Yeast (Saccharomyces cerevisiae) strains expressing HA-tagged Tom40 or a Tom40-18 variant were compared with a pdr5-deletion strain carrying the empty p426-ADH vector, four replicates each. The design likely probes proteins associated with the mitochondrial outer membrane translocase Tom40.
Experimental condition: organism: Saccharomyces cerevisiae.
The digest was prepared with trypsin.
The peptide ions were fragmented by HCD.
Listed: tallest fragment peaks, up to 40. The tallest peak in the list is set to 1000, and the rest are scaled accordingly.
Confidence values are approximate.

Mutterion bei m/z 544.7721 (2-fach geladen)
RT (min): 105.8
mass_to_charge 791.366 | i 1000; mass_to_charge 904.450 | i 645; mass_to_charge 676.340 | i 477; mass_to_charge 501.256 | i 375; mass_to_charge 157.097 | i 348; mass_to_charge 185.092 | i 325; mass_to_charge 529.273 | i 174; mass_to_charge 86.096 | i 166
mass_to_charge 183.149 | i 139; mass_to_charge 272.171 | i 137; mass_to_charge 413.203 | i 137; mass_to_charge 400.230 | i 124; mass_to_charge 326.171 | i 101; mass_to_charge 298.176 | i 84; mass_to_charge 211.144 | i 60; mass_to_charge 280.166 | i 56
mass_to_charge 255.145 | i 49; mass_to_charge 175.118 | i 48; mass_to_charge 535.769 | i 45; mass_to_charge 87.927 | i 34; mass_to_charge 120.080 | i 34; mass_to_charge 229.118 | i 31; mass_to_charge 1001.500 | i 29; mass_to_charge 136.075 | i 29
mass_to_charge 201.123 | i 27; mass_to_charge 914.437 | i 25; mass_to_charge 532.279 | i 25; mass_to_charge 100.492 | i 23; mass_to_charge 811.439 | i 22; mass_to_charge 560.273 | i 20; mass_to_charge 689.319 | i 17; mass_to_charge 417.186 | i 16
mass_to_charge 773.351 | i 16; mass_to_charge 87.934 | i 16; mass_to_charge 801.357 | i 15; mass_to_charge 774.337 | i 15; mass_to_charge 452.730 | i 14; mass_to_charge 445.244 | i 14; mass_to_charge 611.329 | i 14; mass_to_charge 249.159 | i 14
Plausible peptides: {"SPIDFPEQR": "75%", "another sequence or form": "25%"}
Precursor neutral mass: 1087.530 Da
Ions assigned: 791.366 [y6]; 904.450 [y7]; 676.340 [y5]; 501.256 [y8++]; 157.097 [a2]; 185.092 [b2]; 529.273 [y4]; 86.096 [imm. L/I]; 183.149 [PI-CO internal]; 413.203 [b4]; 326.171 [PID internal]; 298.176 [b3]; 211.144 [PI internal]; 280.166 [b3-H2O]; 175.118 [y1]; 535.769 [prec-H2O++]; 120.080 [imm. F]; 229.118 [ID internal]; 1001.500 [y8]; 201.123 [ID-CO internal]; 532.279 [a5]; 560.273 [b5]; 773.351 [y6-H2O]; 774.337 [y6-NH3]; 452.730 [y7++]